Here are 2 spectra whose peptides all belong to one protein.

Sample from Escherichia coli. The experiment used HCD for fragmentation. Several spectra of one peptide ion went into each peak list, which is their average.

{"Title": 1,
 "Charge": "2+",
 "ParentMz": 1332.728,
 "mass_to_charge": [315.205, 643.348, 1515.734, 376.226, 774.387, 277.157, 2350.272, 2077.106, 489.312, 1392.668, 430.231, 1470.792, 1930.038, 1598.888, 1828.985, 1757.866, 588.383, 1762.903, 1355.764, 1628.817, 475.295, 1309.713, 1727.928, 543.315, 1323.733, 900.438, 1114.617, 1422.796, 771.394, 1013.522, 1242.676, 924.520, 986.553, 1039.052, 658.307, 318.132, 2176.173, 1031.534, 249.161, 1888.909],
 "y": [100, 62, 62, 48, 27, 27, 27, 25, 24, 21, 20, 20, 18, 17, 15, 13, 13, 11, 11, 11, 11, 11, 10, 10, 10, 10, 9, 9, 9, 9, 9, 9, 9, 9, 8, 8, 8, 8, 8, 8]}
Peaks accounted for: 315.205 = y3 +PAK, 430.231 = y4 +D, 543.315 = y5 +L, 986.553 = y9, 1114.617 = y10 +Q, 1242.676 = y11 +Q, 1355.764 = y12 +L, 1470.792 = y13 +D, 1598.888 = y14 +K, 1727.928 = y15 +E, 1828.985 = y16 +T, 1930.038 = y17 +T, 2077.106 = y18 +F, 1039.052 = y18 2+, 2176.173 = y19 +V, 277.157 = b2 +LY, 376.226 = b3 +V, 489.312 = b4 +L, 588.383 = b5 +V, 1309.713 = b11, 1422.796 = b12 +L, 2350.272 = b20, 249.161 = a2, 1323.733 = p-H2O 2+, 475.295 = int. YVLV
Candidate: LYVLVFTTEKDLQQTTQLLDPAK, probability 0.99

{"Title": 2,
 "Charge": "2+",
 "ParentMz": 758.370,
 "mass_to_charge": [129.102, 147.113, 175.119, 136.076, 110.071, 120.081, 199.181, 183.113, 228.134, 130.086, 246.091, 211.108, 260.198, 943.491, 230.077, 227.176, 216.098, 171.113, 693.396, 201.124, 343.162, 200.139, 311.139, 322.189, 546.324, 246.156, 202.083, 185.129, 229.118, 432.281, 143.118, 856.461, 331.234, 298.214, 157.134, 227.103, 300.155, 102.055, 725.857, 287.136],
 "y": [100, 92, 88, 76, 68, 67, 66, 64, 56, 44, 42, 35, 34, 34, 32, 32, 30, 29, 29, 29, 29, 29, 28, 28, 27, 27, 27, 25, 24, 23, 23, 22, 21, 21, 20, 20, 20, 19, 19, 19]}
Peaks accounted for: 147.113 = y1 +K, 260.198 = y2 +I, 331.234 = y3 +A, 432.281 = y4 +T, 546.324 = y5 +N, 693.396 = y6 +F, 856.461 = y7 +Y, 943.491 = y8 +S, 228.134 = b2 +LN, 343.162 = b3 +D, 129.102 = y1-H2O, 130.086 = y1-NH3, 211.108 = b2-NH3, 200.139 = a2, 157.134 = int. AI-CO, 185.129 = int. AI, 202.083 = int. ND-CO, 216.098 = int. NT, 230.077 = int. ND, 287.136 = int. NTA, 311.139 = int. YF, 102.055 = imm. E, 120.081 = imm. F, 136.076 = imm. Y
Candidate: LNDTESYFNTAIK, probability 0.99

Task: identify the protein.
Maltose operon periplasmic protein (malM, P03841).

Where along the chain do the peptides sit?
LYVLVFTTEKDLQQTTQLLDPAK (157-179), LNDTESYFNTAIK (256-268).

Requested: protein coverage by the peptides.
36 of 306 residues covered (12%).